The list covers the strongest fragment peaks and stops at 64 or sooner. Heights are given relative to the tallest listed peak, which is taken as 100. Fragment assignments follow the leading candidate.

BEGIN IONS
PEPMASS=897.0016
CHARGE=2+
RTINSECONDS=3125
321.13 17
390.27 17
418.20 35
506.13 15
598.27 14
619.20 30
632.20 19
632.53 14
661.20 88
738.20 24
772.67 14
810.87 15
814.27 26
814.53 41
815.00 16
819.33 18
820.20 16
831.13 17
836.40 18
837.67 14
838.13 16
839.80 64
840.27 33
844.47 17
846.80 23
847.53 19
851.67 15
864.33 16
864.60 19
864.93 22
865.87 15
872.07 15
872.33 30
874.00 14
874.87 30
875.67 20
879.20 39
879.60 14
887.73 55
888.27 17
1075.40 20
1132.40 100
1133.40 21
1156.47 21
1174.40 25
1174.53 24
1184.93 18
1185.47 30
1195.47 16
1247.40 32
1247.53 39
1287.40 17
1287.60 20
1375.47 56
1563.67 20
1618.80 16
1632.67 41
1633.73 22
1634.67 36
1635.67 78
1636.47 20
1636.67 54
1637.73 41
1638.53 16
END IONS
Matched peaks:
- 506.13: y4
- 619.20: y5
- 819.33: y7
- 1132.40: y9
- 1247.53: y10
- 1375.47: y11
- 418.20: b1
- 661.20: b3
- 1075.40: b6
- 1174.40: b7
- 1287.60: b8
- 1618.80: b11
- 872.33: y8-H2O
- 1156.47: b7-H2O
- 390.27: a1
- 887.73: precursor-H2O^2
- 1133.40: y9 iso1
Assignment: (+304.21)-LQDK(+114.03)ATVLTTER [90%]
Calculated mass: 1791.9903 Da | Error: -0.9 ppm | Intensity explained: 35% | Cleavages seen: 8 of 11 | Protein match: Pre-mRNA-processing factor 19 (PRPF19, Q9UMS4) | Residues: 176-187 | Order taken from the database: K4-A5, T9-E11

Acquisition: Sample: Homo sapiens. Protease for the digest: trypsin. The fragmentation method was CID, and the measurements were made on Orbitrap Fusion Lumos. Fragment m/z values are accurate only to about 0.5.